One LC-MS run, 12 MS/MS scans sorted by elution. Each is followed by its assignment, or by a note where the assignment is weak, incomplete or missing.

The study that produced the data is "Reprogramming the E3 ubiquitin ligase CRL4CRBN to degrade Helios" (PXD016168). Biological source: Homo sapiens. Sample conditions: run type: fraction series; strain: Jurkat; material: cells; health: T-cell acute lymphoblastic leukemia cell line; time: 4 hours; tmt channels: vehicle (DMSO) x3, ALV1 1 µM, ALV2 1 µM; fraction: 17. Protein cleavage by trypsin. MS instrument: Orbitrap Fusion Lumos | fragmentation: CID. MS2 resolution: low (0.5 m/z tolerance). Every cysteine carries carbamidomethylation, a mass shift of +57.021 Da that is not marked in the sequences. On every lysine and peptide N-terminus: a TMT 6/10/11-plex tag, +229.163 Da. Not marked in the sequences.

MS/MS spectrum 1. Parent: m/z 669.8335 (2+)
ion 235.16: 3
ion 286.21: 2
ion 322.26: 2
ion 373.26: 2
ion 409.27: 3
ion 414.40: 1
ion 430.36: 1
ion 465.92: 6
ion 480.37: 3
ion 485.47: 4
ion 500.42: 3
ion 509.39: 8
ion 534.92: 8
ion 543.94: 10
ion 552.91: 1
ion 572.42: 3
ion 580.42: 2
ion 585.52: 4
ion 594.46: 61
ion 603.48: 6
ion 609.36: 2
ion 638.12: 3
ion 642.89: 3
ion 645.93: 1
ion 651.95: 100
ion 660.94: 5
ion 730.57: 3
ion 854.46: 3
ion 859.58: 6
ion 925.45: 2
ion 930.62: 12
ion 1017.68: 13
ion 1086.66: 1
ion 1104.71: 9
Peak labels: 1017.68 (b9), 930.62 (b8), 1104.71 (b10), 859.58 (b7), 660.94 (precursor-H2O^2), 485.47 (b3), 854.46 (y9), 235.16 (y2), 480.37 (y5), 730.57 (b6), 572.42 (b4), 409.27 (y4), 322.26 (y3), 609.36 (y6), 925.45 (y10), 414.40 (b2), 1086.66 (b10-H2O)
Leading candidate: ALASGTEASSTD
Confidence: secure, 99%
Monoisotopic mass: 1337.6513 Da
Neutral mass: 1337.652 Da
Specificity: one end was not made by the enzyme
Residues whose order the peaks leave open: A1-L2, G5-T6, T11-D12

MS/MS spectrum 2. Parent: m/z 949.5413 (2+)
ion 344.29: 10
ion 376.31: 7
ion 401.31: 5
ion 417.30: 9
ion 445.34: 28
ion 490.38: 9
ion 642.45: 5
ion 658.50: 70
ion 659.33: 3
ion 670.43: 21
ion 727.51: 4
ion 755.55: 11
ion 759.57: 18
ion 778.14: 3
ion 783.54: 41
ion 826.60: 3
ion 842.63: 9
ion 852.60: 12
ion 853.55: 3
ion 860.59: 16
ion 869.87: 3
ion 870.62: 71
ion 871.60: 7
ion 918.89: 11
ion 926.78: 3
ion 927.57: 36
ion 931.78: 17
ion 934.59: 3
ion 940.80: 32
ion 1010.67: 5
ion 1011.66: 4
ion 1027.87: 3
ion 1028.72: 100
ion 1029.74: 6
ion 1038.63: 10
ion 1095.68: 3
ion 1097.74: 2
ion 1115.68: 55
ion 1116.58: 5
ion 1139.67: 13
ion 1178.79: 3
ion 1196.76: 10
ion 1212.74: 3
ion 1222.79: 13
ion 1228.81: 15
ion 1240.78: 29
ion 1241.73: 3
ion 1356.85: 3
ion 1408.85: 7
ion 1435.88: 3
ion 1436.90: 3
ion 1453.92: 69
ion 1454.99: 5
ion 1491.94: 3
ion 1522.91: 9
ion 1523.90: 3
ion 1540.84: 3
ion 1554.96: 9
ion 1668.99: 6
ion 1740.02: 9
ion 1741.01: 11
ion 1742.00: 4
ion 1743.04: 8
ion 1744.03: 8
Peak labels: 1028.72 (y8), 870.62 (b6), 658.50 (y4), 1453.92 (y12), 1115.68 (y9), 783.54 (b5), 940.80 (precursor-H2O^2), 1240.78 (b10), 445.34 (b2), 670.43 (b4), 759.57 (y5), 931.78 (y7), 860.59 (y6), 1228.81 (y10), 1139.67 (b9), 1222.79 (b10-H2O), 852.60 (b6-H2O), 755.55 (a5), 1038.63 (b8), 344.29 (b1), 842.63 (a6 or y6-H2O), 1554.96 (y13), 490.38 (y2), 417.30 (a2), 1522.91 (b13), 376.31 (y1), 1408.85 (b12), 871.60 (b6 iso1), 1029.74 (y8 iso1), 642.45 (a4), 1454.99 (y12 iso1), 1116.58 (y9 iso1), 727.51 (y12^2), 1356.85 (y11), 1435.88 (y12-H2O), 1241.73 (b10 iso1), 659.33 (y4 iso1), 778.14 (y13^2), 1523.90 (b13 iso1), 1212.74 (a10), 1097.74 (y9-H2O)
Leading candidate: NTPQLSPATTPANK
Confidence: secure, 99%
Monoisotopic mass: 1897.0675 Da
Neutral mass: 1897.068 Da
Specificity: one end was not made by the enzyme
Residues whose order the peaks leave open: P11-A12

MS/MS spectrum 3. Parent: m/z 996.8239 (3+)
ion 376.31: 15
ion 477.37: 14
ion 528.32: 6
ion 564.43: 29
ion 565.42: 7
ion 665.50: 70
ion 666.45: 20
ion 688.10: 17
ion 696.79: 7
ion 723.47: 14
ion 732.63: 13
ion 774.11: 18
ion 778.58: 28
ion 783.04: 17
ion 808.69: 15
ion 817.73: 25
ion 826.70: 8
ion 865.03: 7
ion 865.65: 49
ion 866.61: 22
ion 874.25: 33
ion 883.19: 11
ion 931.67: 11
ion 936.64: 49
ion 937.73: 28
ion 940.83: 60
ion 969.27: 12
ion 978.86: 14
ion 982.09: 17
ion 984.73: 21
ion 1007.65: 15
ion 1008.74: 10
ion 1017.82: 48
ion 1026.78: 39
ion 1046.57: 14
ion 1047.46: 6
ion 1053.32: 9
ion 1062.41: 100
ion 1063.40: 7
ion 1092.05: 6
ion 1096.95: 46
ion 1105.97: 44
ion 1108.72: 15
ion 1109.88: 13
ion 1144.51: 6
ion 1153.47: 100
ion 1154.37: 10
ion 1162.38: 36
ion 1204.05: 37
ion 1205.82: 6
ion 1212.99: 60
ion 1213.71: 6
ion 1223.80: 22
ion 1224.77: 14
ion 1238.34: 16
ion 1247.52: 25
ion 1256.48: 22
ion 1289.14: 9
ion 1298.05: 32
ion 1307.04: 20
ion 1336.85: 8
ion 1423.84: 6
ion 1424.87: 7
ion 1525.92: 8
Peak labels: 1062.41 (b19^2), 665.50 (y4), 940.83 (b16^2), 1212.99 (b22^2), 936.64 (y7), 865.65 (y6), 1017.82 (b18-H2O^2), 1105.97 (b20^2), 1026.78 (b18^2), 1162.38 (b21^2), 874.25 (b15-H2O^2), 564.43 (y3), 937.73 (y7 iso1), 778.58 (y5), 866.61 (y6 iso1), 1223.80 (y10), 1256.48 (y23^2 or b23^2), 1307.04 (b24^2), 666.45 (y4 iso1), 774.11 (b13-H2O^2), 783.04 (b13^2), 982.09 (b17-H2O^2), 1007.65 (y8), 1108.72 (y9), 376.31 (y1), 723.47 (b12-H2O^2), 477.37 (y2), 1224.77 (y10 iso1), 1046.57 (b7), 1109.88 (y9 iso1), 732.63 (b12^2), 931.67 (b16-H2O^2 or b6), 883.19 (b15^2), 1008.74 (y8 iso1), 1053.32 (b19-H2O^2), 1336.85 (y11), 826.70 (b14^2), 565.42 (y3 iso1), 696.79 (b11^2), 1423.84 (y12), 1047.46 (b7 iso1)
Leading candidate: CSTHSEDSTGTATSLDTAASLTSTK selected as M+1
Confidence: secure, 99%
Monoisotopic mass: 2986.4443 Da
Neutral mass: 2987.450 Da (M+1 peak)
Residues whose order the peaks leave open: C1-D7, S8-T11

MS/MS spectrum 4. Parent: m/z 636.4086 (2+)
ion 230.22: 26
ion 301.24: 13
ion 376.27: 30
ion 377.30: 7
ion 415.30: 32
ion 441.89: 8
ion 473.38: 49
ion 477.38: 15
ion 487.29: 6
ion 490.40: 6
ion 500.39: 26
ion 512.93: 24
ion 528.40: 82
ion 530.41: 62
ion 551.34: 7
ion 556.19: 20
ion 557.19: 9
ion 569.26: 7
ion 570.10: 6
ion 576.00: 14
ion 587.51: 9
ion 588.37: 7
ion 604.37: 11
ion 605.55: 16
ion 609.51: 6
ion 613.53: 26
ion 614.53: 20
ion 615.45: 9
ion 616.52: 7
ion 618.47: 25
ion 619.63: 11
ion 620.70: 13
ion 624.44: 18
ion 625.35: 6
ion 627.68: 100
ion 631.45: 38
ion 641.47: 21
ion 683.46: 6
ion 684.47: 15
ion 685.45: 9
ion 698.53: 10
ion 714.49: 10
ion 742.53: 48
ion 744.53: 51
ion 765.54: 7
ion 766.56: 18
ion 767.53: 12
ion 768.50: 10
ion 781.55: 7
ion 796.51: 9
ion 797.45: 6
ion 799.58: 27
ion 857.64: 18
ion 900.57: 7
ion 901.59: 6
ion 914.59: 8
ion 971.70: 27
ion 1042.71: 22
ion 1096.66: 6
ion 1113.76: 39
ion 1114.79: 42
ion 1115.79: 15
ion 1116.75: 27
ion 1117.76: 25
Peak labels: 627.68 (precursor-H2O^2), 528.40 (b3), 530.41 (y3), 744.53 (y5), 473.38 (y2), 742.53 (b5), 631.45 (y4), 415.30 (b2), 376.27 (y1), 799.58 (b6), 971.70 (y7), 500.39 (a3), 641.47 (b4), 857.64 (y6), 624.44 (b4-NH3), 301.24 (b1), 714.49 (a5), 781.55 (b6-H2O), 377.30 (y1 iso1), 625.35 (b4-NH3 iso1)
Leading candidate: ANLLTGPK
Confidence: secure, 99%
Monoisotopic mass: 1270.8015 Da
Neutral mass: 1270.803 Da
Specificity: one end was not made by the enzyme
Residues whose order the peaks leave open: none

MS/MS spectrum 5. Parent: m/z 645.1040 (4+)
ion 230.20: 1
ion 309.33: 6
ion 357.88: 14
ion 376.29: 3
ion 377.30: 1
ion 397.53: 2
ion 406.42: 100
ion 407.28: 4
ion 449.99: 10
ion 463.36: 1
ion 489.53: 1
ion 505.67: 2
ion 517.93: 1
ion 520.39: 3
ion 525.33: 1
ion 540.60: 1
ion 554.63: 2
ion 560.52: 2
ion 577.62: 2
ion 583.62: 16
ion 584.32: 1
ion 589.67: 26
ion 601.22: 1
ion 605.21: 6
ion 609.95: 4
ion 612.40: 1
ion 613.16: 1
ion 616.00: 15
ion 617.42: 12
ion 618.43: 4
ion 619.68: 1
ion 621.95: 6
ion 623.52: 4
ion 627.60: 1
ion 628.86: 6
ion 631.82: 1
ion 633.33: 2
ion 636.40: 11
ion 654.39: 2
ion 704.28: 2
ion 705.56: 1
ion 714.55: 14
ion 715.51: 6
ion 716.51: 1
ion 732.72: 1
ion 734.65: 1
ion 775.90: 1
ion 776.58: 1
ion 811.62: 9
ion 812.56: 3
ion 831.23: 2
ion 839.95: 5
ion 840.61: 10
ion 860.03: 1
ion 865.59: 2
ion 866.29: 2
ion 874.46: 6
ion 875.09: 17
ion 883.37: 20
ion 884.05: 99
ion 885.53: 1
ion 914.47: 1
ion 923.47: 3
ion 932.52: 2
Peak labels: 406.42 (y6^2), 883.37 (b15^2), 357.88 (y5^2), 714.55 (y5), 617.42 (y4), 636.40 (y11^2), 449.99 (y7^2), 811.62 (y6), 605.21 (b9^2), 309.33 (y4^2), 715.51 (y5 iso1), 839.95 (b14^2), 618.43 (y4 iso1), 812.56 (y6 iso1), 520.39 (y3), 376.29 (y1)
Leading candidate: DFVAPHLAQPTGSQSPPPGSK selected as M+1
Confidence: secure, 99%
Monoisotopic mass: 2575.3800 Da
Neutral mass: 2576.387 Da (M+1 peak)
Residues whose order the peaks leave open: D1-Q9, T11-Q14, G19-S20

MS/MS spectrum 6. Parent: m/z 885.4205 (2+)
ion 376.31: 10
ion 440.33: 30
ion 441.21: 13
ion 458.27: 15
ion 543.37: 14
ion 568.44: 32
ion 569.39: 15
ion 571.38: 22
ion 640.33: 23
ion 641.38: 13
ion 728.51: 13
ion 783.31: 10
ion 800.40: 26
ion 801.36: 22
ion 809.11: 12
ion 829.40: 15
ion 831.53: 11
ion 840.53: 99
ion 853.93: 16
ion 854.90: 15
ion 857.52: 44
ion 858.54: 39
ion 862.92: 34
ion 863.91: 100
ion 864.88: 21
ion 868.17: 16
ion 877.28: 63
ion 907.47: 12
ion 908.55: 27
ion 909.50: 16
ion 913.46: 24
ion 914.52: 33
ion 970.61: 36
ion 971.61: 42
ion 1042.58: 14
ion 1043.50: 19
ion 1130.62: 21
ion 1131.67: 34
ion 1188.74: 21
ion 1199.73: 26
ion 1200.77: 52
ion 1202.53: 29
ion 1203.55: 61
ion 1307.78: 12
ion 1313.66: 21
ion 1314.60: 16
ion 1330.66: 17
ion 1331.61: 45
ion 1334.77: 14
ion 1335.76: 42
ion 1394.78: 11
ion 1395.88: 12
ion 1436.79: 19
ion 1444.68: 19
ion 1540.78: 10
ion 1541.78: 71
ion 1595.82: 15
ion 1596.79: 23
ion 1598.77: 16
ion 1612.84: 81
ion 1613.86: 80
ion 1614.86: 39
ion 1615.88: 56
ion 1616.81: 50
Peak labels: 840.53 (b5-NH3), 857.52 (b5), 970.61 (b6), 568.44 (b3), 440.33 (b2), 1202.53 (y9), 800.40 (y6), 913.46 (y7), 640.33 (y5), 1130.62 (b7), 1313.66 (y10-NH3), 1330.66 (y10), 1314.60 (y10-NH3 iso1), 569.39 (b3 iso1), 1595.82 (b11), 1334.77 (b9), 1042.58 (y8), 728.51 (b4), 641.38 (y5 iso1), 783.31 (y6-NH3)
Leading candidate: PLQCEICGFTCR
Confidence: secure, 99%
Monoisotopic mass: 1768.8262 Da
Neutral mass: 1768.826 Da
Residues whose order the peaks leave open: P1-L2, G8-F9, T10-C11

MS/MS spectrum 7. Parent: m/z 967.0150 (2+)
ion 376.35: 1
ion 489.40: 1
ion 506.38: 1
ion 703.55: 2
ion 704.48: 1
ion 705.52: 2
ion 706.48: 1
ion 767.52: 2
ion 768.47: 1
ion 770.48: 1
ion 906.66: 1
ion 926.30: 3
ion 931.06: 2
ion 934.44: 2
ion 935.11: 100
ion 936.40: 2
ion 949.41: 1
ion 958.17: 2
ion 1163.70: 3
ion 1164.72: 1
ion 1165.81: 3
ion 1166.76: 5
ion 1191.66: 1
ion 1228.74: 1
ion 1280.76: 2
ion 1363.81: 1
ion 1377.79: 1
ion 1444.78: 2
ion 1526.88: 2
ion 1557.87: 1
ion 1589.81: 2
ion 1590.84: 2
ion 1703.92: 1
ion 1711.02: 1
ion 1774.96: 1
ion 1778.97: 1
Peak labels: 1165.81 (y8), 705.52 (y4), 376.35 (y1), 506.38 (b2)
Leading candidate: LYM(+15.99)NPYAESELK selected as M+1
Confidence: uncertain, 50%
Lower-ranked matches: LYM(+15.99)N(+0.98)PYAESELK (outside chance, 35%)
Either deamidation, or the instrument picked a heavier isotope.
Neutral mass: 1932.015 Da (M+1 peak)

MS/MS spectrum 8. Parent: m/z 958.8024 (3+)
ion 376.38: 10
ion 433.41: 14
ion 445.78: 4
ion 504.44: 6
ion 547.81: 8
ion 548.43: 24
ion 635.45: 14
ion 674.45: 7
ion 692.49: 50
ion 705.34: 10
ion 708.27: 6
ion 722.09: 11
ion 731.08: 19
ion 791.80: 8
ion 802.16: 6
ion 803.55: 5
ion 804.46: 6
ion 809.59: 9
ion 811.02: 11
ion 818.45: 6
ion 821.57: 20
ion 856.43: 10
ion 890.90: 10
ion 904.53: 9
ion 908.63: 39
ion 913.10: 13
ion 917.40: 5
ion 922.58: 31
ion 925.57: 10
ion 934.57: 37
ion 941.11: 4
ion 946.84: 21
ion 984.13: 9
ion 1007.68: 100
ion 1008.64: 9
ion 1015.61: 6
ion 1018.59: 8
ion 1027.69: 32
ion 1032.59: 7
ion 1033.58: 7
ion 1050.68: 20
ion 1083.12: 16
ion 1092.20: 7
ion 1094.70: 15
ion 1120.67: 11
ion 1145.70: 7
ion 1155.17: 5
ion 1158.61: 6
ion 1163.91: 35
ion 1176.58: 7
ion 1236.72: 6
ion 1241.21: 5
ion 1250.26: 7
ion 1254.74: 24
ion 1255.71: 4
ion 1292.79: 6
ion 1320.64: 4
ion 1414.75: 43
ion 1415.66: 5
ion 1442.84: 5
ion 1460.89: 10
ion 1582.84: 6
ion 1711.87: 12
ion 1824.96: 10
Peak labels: 1007.68 (b7), 692.49 (y5), 1414.75 (b10), 908.63 (b6), 934.57 (y15^2), 1163.91 (y9 or b19^2), 1027.69 (b16^2), 922.58 (y7), 1254.74 (b9), 548.43 (y3), 1050.68 (y8), 821.57 (y6), 731.08 (y12^2), 1083.12 (b17-H2O^2), 1094.70 (b8), 433.41 (y2), 635.45 (y4), 913.10 (b14^2), 1711.87 (b13), 811.02 (y13^2), 722.09 (y12-H2O^2), 1120.67 (b18^2), 1460.89 (y12), 890.90 (y14^2), 925.57 (y15-H2O^2), 856.43 (b13^2), 1824.96 (b14), 376.38 (y1), 809.59 (b5), 984.13 (y16^2), 1008.64 (b7 iso1), 1018.59 (b16-H2O^2), 674.45 (y5-H2O), 1032.59 (y8-H2O), 1145.70 (y9-H2O), 1092.20 (b17^2), 1236.72 (b9-H2O), 1582.84 (b12), 1292.79 (y10), 804.46 (y6-NH3), 802.16 (y13-H2O^2), 504.44 (b7^2), 1155.17 (b19-H2O^2), 803.55 (y6-H2O), 1241.21 (b21-H2O^2), 1442.84 (y12-H2O), 1415.66 (b10 iso1), 1255.71 (b9 iso1)
Leading candidate: EFTTTVVSCCPAELQTEGSN(+0.98)GK
Confidence: secure, 99%
Monoisotopic mass: 2873.3829 Da
Neutral mass: 2873.385 Da
Residues whose order the peaks leave open: E1-T5, P11-A12

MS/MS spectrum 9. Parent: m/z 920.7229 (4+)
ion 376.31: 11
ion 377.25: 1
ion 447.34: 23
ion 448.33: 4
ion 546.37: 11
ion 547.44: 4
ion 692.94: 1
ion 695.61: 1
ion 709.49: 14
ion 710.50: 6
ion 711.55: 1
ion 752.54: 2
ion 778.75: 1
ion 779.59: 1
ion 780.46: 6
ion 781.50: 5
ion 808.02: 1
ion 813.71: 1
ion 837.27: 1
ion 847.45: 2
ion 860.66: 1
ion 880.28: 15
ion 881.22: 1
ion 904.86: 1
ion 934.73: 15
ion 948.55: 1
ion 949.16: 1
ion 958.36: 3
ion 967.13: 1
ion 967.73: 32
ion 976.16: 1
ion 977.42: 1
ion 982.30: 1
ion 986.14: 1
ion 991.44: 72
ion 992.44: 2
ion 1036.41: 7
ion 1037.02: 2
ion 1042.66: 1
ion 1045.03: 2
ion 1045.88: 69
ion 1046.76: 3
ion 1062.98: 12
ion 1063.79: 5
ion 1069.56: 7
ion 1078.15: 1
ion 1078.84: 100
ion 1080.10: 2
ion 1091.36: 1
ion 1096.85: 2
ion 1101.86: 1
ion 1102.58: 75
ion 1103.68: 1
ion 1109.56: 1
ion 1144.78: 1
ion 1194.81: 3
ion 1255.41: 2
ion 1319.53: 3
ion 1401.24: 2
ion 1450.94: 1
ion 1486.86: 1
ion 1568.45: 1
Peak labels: 1078.84 (b28^3), 1102.58 (b29^3 or b19-H2O^2), 991.44 (b26^3), 1045.88 (y18^2 or b27^3), 967.73 (b25^3), 447.34 (y2), 880.28 (b23^3), 934.73 (b24^3), 709.49 (y4), 1062.98 (b18^2), 546.37 (y3), 376.31 (y1), 710.50 (y4 iso1), 780.46 (y5), 448.33 (y2 iso1), 547.44 (y3 iso1), 1319.53 (b23^2), 1255.41 (b22^2), 377.25 (y1 iso1)
Leading candidate: QIIAN(+0.98)HHMQSISFASGGDPDTAEYVAYVAK
Confidence: uncertain, 55%
Lower-ranked matches: QIIANHHMQSISFASGGDPDTAEYVAYVAK selected as M+1 (outside chance, 25%); Q(+0.98)IIANHHMQSISFASGGDPDTAEYVAYVAK (outside chance, 10%)
Either deamidation, or the instrument picked a heavier isotope.
Neutral mass: 3678.862 Da

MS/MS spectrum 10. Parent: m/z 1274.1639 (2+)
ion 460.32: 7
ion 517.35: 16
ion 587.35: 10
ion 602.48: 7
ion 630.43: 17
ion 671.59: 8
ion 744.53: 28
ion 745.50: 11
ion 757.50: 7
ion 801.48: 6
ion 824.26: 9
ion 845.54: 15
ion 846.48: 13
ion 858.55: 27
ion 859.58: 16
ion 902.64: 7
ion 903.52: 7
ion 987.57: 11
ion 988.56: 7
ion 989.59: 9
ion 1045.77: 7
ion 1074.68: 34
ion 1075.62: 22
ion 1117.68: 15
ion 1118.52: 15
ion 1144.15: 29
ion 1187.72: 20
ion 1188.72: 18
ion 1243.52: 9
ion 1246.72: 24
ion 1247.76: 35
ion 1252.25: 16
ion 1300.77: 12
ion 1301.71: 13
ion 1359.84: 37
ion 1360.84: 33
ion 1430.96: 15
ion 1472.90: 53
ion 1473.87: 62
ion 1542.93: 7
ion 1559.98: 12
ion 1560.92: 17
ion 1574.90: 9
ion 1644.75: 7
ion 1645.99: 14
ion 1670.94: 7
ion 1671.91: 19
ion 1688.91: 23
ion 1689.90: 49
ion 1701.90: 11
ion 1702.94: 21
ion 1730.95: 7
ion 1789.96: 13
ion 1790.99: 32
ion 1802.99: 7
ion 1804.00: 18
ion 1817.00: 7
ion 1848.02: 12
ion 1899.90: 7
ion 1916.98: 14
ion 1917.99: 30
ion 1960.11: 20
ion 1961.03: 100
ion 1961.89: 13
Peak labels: 1472.90 (b12), 1359.84 (b11), 1074.68 (y10), 1360.84 (b11 iso1), 744.53 (b5), 858.55 (y8), 1246.72 (b10), 1688.91 (b14), 1075.62 (y10 iso1), 1960.11 (b17), 1187.72 (y11), 1671.91 (b14-NH3), 1188.72 (y11 iso1), 630.43 (b4), 859.58 (y8 iso1), 517.35 (b3), 1117.68 (b9), 845.54 (b6), 1916.98 (y18), 1789.96 (b15), 1559.98 (b13), 1300.77 (y12), 987.57 (y9), 745.50 (b5 iso1), 1701.90 (y16), 587.35 (y5), 989.59 (b8), 460.32 (b2), 1542.93 (b13-NH3), 757.50 (y7), 1899.90 (y18-NH3), 1802.99 (y17), 602.48 (a4), 1670.94 (b14-H2O), 988.56 (y9 iso1), 902.64 (b7)
Leading candidate: ETGINTGSQELLSETGISLDPR selected as M+1
Confidence: secure, 99%
Monoisotopic mass: 2545.3074 Da
Neutral mass: 2546.313 Da (M+1 peak)
Residues whose order the peaks leave open: E1-T2, G16-I17, S18-R22

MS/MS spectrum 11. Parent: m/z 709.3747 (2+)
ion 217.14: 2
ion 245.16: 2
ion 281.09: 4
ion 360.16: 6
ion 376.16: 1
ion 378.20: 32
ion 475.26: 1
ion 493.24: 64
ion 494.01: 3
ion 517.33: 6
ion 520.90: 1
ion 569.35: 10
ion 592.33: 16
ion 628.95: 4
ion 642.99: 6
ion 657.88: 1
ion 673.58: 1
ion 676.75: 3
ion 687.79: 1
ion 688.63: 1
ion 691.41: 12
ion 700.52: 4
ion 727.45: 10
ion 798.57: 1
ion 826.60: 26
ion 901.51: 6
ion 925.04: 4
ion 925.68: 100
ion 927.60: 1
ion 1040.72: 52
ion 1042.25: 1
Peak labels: 925.68 (b7), 493.24 (y4), 1040.72 (b8), 378.20 (y3), 826.60 (b6), 592.33 (y5), 691.41 (y6), 727.45 (b5), 901.51 (y8), 517.33 (b3), 281.09 (y2), 700.52 (precursor-H2O^2), 475.26 (y4-H2O)
Leading candidate: GTEPIVVDPFD
Confidence: secure, 99%
Monoisotopic mass: 1416.7340 Da
Neutral mass: 1416.735 Da
Specificity: one end was not made by the enzyme
Residues whose order the peaks leave open: G1-E3, P4-I5, F10-D11

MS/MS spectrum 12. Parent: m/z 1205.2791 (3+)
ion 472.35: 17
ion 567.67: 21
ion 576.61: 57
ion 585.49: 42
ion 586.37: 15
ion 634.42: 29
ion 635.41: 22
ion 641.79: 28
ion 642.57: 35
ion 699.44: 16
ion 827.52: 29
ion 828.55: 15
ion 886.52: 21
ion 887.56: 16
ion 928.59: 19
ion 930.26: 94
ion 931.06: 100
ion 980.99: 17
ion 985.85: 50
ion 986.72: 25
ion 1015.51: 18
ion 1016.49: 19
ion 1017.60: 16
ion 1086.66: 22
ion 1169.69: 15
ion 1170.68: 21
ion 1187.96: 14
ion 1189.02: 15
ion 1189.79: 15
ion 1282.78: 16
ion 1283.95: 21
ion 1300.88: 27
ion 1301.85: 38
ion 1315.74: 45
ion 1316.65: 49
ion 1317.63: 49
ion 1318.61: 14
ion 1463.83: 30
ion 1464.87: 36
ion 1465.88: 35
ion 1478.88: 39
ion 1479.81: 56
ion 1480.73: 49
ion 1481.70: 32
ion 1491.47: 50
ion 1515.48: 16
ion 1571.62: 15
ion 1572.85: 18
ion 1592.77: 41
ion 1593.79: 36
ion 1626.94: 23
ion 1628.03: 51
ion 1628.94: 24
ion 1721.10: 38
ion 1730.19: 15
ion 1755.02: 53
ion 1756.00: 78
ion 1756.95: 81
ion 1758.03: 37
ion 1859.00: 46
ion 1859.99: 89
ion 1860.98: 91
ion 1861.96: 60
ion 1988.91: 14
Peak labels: 930.26 (y17^2), 1755.02 (b13), 1859.00 (y17), 1315.74 (y12), 585.49 (b3), 1478.88 (y13), 1463.83 (b11), 634.42 (y5), 827.52 (b5), 1300.88 (b10), 1626.94 (b12), 1086.66 (b8), 886.52 (y7), 1170.68 (b9-NH3), 928.59 (b6), 1015.51 (y8), 472.35 (b2), 1282.78 (b10-H2O), 699.44 (b4), 828.55 (b5 iso1), 1571.62 (y28^2), 586.37 (b3 iso1)
Leading candidate: IEINQTGTTLYYQPGLLYGGSVEHDCSVLR selected as M+1
Confidence: uncertain, 60%
Lower-ranked matches: IEINQTGTTLYYQ(+0.98)PGLLYGGSVEHDCSVLR (outside chance, 25%)
Neutral mass: 3612.815 Da (M+1 peak)